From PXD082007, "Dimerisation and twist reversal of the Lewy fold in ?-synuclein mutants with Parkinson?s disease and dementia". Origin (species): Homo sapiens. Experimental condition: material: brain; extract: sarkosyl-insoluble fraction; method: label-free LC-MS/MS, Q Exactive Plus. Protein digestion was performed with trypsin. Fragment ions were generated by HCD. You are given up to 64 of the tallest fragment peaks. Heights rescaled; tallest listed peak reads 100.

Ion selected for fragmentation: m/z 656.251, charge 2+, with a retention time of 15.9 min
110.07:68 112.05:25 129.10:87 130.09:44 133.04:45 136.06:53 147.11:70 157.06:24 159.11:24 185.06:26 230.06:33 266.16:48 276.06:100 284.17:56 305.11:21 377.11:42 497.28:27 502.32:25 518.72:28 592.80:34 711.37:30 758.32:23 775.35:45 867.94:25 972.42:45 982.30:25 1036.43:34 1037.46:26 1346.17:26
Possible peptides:
1. C(cam)DTC(cam)MM(ox)NVHK, probability 0.60
2. C(cam)DTC(cam)M(ox)MNVHK, probability 0.40
Organism: Homo sapiens | Precursor neutral mass: 1310.487 Da
Fragment annotation (best match): y_1 147.11 | y_2 284.17 | y_4 497.28 | y_6 775.35 | y_8 1036.43 | y_8^2 518.72 | b_2 276.06 | b_3 377.11 | y_1-H2O 129.10 | y_1-NH3 130.09 | y_2-H2O 266.16 | y_6-NH3 758.32 | a_1 133.04 | imm. H 110.07